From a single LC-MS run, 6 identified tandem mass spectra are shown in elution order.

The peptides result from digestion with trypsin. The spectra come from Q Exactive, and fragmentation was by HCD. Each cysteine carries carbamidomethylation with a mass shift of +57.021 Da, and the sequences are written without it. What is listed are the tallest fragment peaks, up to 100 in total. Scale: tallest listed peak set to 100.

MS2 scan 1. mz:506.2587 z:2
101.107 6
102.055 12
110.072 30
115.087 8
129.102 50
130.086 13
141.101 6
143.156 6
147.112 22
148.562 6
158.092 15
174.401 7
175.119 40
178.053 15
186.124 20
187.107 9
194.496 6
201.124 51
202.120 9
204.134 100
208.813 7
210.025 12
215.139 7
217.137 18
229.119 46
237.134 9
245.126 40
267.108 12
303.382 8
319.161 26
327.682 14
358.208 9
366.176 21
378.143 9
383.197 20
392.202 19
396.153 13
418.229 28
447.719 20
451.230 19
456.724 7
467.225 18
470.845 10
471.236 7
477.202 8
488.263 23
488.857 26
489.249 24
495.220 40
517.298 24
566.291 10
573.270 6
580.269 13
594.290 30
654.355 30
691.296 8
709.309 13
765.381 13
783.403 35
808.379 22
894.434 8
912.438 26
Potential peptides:
1. VEEHVVDGK	99%
Modified residues: none
Intensity explained: 71%
Bond coverage: 8 of 8
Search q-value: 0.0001
Fragment annotation: y1 147.112, y2 204.134, y3 319.161, y4 418.229, y5 517.298, y6 654.355, y6++ 327.682, y7 783.403, y7++ 392.202, y8 912.438, y8++ 456.724, b2 229.119, b4 495.220, b5 594.290, b7 808.379, y1-H2O 129.102, y1-NH3 130.086, y2-H2O 186.124, y2-NH3 187.107, y7-H2O 765.381, y7-H2O++ 383.197, y8-H2O 894.434, y8-H2O++ 447.719, b4-H2O 477.202, a2 201.124, a4 467.225, a5 566.291, int HV 237.134, int EH 267.108, int EHV 366.176, int EEH-H2O 378.143, int EEH 396.153, int HVVD 451.230, immonium K 101.107, immonium E 102.055, immonium H 110.072

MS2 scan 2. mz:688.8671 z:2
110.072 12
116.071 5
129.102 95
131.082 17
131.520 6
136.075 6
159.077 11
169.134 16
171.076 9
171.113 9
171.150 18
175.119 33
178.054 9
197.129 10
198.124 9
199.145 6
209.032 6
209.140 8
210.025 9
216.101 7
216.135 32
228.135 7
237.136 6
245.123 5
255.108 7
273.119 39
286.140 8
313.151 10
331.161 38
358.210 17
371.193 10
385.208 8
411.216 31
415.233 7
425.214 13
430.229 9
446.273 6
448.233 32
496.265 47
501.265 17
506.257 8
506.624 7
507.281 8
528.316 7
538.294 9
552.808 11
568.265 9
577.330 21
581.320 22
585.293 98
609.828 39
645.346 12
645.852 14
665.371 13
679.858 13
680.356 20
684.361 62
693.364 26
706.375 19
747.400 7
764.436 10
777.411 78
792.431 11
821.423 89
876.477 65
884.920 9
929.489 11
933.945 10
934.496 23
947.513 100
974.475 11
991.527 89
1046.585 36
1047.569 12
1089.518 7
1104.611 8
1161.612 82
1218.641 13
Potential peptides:
1. SAGGIGLHVHCIR	99%
Modified residues: only the fixed ones
Intensity explained: 56%
Bond coverage: 12 of 12
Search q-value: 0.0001
Fragment annotation: y1 175.119, y3 448.233, y4 585.293, y5 684.361, y6 821.423, y6++ 411.216, y7 934.496, y8 991.527, y8++ 496.265, y9 1104.611, y9++ 552.808, y10 1161.612, y10++ 581.320, y11 1218.641, y11++ 609.828, y12++ 645.346, b2 159.077, b3 216.101, b4 273.119, b8 693.364, b9 792.431, b10 929.489, b11 1089.518, y4-NH3 568.265, b4-H2O 255.108, b6-H2O 425.214, b7-H2O 538.294, a2 131.082, a4 245.123, a8 665.371, a9 764.436, parent-H2O++ 679.858, parent-NH3++ 680.356, int GI 171.113, int HV-CO 209.140, int GGI 228.135, int HV 237.136, immonium H 110.072, y12++ 13C 645.852

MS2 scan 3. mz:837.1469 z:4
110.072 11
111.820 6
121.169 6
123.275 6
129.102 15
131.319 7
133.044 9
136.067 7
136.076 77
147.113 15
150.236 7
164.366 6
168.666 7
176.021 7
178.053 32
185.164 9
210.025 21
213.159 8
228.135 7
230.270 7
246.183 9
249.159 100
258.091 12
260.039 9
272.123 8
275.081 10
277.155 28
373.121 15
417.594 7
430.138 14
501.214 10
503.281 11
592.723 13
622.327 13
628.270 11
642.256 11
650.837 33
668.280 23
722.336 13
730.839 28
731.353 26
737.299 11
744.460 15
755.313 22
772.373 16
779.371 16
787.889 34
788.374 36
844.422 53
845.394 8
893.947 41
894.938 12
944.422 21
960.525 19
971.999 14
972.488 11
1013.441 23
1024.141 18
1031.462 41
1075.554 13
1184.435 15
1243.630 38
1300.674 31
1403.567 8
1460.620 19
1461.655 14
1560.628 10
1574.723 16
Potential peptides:
1. YISPSHCVSPCDGVVLNCGPADTDKIEQVK	99%
Modified residues: only the fixed ones
Intensity explained: 68%
Bond coverage: 16 of 29
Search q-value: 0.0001
Fragment annotation: y1 147.113, y2 246.183, y4 503.281, y6 744.460, y8 960.525, y9 1075.554, y11 1243.630, y11++ 622.327, y12 1300.674, y12++ 650.837, y14 1574.723, y14++ 787.889, y15++ 844.422, y16++ 893.947, y18++ 971.999, y21+++ 772.373, b2 277.155, b8 944.422, b9 1031.462, b12 1403.567, b13 1460.620, y1-H2O 129.102, y13-NH3++ 722.336, y14-NH3++ 779.371, b9-H2O 1013.441, a2 249.159, int VL-CO 185.164, int VL 213.159, int LN 228.135, int PC 258.091, int SPS 272.123, int NC 275.081, int PCDG 430.138, int PCDGVV 628.270, int PSHCVS 668.280, immonium H 110.072, immonium C(cam) 133.044, immonium Y 136.076

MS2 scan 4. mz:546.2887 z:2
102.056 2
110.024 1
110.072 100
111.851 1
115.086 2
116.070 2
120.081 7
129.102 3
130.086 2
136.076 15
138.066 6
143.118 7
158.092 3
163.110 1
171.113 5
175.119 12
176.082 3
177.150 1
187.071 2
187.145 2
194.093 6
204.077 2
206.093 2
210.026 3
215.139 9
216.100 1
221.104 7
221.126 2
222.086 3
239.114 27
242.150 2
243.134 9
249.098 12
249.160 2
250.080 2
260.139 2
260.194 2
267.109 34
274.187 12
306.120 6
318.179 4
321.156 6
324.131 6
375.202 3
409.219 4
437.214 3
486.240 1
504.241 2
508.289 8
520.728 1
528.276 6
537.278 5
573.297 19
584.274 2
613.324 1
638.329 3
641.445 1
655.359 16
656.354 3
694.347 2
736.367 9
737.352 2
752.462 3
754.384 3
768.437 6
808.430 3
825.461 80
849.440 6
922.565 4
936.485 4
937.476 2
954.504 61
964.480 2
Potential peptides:
1. HEGIFGLYR	90%
Modified residues: none
Intensity explained: 74%
Bond coverage: 8 of 8
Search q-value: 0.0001
Fragment annotation: y1 175.119, y4 508.289, y5 655.359, y6 768.437, y7 825.461, y8 954.504, b2 267.109, b3 324.131, b4 437.214, b6++ 321.156, b7 754.384, y1-NH3 158.092, y5-NH3 638.329, y7-NH3 808.430, y8-H2O 936.485, y8-NH3 937.476, b2-H2O 249.098, b3-H2O 306.120, a2 239.114, a4 409.219, parent-H2O++ 537.278, int GI-CO 143.118, int GI 171.113, int EG 187.071, int GIF 318.179, int GIFG 375.202, immonium E 102.056, immonium H 110.072, immonium F 120.081, immonium Y 136.076

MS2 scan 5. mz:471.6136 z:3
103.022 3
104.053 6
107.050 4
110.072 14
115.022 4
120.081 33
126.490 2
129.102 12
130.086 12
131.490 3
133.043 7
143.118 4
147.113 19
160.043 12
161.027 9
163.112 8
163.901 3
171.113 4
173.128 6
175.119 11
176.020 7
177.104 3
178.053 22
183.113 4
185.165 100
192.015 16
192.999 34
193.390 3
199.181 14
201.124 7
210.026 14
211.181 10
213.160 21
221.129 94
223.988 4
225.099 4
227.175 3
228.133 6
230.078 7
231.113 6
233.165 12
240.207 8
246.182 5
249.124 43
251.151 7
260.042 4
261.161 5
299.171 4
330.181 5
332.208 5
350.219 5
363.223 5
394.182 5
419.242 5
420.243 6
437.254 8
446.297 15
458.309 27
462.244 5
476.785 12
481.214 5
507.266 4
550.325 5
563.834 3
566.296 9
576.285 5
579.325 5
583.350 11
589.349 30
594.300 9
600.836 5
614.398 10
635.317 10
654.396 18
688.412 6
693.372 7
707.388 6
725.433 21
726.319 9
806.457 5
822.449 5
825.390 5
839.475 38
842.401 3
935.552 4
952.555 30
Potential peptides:
1. LVTFLNAAHSLVK	99%
Modified residues: none
Intensity explained: 40%
Bond coverage: 10 of 12
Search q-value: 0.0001
Fragment annotation: y1 147.113, y2 246.182, y4 446.297, y5 583.350, y6 654.396, y7 725.433, y7++ 363.223, y8 839.475, y8++ 420.243, y9 952.555, y9++ 476.785, y10++ 550.325, y11++ 600.836, b2 213.160, b6 688.412, y1-H2O 129.102, y1-NH3 130.086, y8-NH3 822.449, a2 185.165, int LNA 299.171, int NAAH 394.182, int HSLV 437.254, immonium H 110.072, immonium F 120.081

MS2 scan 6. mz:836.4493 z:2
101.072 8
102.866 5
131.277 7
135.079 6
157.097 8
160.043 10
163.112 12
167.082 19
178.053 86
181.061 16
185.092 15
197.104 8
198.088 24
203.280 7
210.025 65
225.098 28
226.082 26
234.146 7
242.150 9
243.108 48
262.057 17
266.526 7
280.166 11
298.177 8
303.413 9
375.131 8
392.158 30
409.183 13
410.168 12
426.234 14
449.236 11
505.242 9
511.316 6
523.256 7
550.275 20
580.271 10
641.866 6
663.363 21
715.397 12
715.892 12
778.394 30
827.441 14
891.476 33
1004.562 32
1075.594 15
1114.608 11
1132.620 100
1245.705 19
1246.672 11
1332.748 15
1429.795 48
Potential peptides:
1. QNPSIGAIIDLTNTSK	99%
Modified residues: none
Intensity explained: 65%
Bond coverage: 12 of 15
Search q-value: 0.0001
Fragment annotation: y2 234.146, y4 449.236, y5 550.275, y6 663.363, y7 778.394, y8 891.476, y9 1004.562, y10 1075.594, y11 1132.620, y12 1245.705, y13 1332.748, y14 1429.795, y14++ 715.397, b2 243.108, y11-H2O 1114.608, b2-H2O 225.098, b2-NH3 226.082, b4-H2O 409.183, b4-NH3 410.168, b5-NH3 523.256, b6-NH3 580.271, a1 101.072, parent-H2O++ 827.441, int PS-CO 157.097, int PS-H2O 167.082, int PS 185.092, int IGA 242.150, int PSI-H2O 280.166, int PSI 298.177, int PSIGA 426.234, y14++ 13C 715.892